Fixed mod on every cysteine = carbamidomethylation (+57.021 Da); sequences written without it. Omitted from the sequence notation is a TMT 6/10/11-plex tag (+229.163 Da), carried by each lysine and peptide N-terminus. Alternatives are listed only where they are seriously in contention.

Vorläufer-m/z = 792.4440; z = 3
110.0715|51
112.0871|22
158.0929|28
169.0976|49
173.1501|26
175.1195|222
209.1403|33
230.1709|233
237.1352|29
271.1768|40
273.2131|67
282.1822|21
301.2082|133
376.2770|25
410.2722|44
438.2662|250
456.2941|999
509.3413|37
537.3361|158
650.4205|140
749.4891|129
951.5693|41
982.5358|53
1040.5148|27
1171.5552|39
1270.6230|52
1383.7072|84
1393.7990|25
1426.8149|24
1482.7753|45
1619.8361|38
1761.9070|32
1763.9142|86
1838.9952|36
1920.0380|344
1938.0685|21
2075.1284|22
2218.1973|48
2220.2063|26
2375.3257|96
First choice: AHVIVMAATNRPNSIDPALR
How sure: 0.90
PTMs: only the fixed ones | Elemental formula: C100[13C]4H176N31[15N]O29S | Theoretical neutral mass: 2374.3106 Da | Intensity explained: 86% | Cleavages seen: 9 of 19 | Species: Homo sapiens | Observed mass: 2374.310 Da
Fragment annotation:
110.0715: Imm-H
112.0871: Imm-R-NH3
158.0929: y(1)-NH3
169.0976: internal-PA
175.1195: y(1)
209.1403: internal-HV-CO
230.1709: cleaved tag
237.1352: internal-HV
271.1768: y(2)-NH3
273.2131: a(1)
282.1822: internal-PAL
301.2082: b(1)
410.2722: a(2)
438.2662: b(2)
456.2941: y(4)
509.3413: a(3)
537.3361: b(3)
650.4205: b(4)
749.4891: b(5)
951.5693: b(7)
982.5358: y(9)
1393.7990: b(11)
1838.9952: y(17)
1920.0380: b(16)
1938.0685: y(18)
2075.1284: y(19)
2375.3257: p

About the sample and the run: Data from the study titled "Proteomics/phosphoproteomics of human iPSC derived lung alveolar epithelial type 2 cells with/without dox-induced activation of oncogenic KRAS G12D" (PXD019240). The analysed material came from Homo sapiens. Sample conditions: strain: iPSC line with NKX2-1 GFP and SFTPC tdTomato reporters; material: iPSC-derived alveolar epithelial type 2 cells; genotype: doxycycline-inducible KRAS G12D in AAVS1; extract: whole proteome; tmt mix: doxycycline vs vehicle. Peptides were generated by digestion with trypsin. The mass spectrometer was Q Exactive HF-X. Where isotope peaks gave a fragment's charge, it was converted to its singly charged m/z.